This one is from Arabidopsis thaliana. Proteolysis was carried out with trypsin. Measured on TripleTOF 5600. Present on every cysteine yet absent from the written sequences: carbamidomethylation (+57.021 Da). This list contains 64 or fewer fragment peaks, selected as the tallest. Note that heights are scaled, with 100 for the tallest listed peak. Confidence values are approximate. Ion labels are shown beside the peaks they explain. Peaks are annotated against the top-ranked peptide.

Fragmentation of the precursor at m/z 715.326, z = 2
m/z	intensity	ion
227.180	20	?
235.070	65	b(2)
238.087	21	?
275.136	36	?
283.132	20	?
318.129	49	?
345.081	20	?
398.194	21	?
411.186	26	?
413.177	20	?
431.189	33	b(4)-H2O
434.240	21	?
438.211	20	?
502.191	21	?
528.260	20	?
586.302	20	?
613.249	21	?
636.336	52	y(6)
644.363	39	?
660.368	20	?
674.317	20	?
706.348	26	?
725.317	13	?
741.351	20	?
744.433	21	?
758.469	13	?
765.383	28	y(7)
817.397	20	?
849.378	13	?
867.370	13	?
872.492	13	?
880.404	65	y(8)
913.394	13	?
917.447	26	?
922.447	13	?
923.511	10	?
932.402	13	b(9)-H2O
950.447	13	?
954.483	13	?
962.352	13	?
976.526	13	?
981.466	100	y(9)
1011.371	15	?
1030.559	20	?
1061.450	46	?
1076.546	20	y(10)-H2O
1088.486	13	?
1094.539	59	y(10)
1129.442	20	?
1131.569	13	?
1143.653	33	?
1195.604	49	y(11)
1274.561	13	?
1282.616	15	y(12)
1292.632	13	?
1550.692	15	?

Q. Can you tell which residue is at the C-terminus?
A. Lysine, i.e. K.

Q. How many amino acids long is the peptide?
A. 13 residues in total.

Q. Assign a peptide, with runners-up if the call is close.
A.
* M[Oxidation]STLTDEGVM[Oxidation]SVK 0.90

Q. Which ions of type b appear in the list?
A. b2.

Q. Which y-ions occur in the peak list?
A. y6, y7, y8, y9, y10, y11 and y12.